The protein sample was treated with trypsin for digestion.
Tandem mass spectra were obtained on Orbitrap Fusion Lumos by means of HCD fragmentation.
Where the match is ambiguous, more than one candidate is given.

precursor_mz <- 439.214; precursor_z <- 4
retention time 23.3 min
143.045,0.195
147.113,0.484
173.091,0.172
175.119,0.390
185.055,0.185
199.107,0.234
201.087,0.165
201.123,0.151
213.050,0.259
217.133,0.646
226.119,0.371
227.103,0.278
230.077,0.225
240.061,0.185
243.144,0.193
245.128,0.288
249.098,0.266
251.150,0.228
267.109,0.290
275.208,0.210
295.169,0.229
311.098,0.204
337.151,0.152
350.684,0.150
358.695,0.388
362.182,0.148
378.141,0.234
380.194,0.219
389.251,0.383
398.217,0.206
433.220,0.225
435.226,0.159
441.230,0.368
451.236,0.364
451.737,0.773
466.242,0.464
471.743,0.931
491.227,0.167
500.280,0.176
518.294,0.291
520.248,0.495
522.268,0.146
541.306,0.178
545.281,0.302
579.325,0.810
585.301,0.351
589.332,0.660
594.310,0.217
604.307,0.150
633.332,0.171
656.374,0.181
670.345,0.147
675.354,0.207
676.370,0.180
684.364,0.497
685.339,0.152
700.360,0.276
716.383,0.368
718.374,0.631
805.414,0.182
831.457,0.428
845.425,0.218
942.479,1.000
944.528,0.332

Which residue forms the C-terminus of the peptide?
Lysine, symbol K.

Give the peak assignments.
147.11 [y1] | 275.21 [y2] | 389.25 [y3] | 518.29 [y4] | 589.33 [y5] | 295.17 [y5 2+] | 718.37 [y6] | 831.46 [y7] | 541.31 [y9 2+] | 670.35 [y11 2+] | 230.08 [b2] | 500.28 [y4-H2O] | 700.36 [y6-H2O] | 350.68 [y6-H2O 2+] | 213.05 [b2-NH3] | 362.18 [int(EHL-H2O)] | 380.19 [int(EHL)]

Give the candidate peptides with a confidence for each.
NDNAEEHLLEAENKK (0.99)
Further peaks fit a co-eluting peptide: KPFPEHLYQR, 3+, precursor 438.90. Ions: 175.12 [y1] | 466.24 [y3] | 579.33 [y4] | 716.38 [y5] | 845.43 [y6] | 942.48 [y7]